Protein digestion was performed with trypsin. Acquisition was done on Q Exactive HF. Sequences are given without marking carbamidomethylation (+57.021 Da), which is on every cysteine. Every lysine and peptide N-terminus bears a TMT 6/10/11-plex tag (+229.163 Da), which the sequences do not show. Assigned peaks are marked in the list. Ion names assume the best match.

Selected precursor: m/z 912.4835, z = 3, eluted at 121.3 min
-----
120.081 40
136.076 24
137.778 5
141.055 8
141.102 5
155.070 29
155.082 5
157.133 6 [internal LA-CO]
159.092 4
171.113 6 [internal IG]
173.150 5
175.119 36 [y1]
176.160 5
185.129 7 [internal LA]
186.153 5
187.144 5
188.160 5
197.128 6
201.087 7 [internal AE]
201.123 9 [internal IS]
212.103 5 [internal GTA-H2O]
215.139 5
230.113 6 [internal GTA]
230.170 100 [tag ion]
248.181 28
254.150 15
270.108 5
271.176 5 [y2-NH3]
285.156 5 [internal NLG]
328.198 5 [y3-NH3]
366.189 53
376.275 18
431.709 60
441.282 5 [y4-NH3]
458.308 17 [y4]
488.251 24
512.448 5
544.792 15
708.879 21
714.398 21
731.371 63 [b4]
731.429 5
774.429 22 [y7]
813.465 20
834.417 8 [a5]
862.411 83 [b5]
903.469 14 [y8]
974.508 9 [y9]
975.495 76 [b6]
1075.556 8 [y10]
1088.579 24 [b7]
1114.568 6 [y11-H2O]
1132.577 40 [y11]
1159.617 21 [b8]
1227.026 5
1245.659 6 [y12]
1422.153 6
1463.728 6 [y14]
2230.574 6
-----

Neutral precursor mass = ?
Neutral mass = 3 × (m/z − 1.00728) = 2734.429 Da.

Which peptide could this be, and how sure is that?
- ICNNMLLAISMIGTAEAMNLGIR (prob. 99%)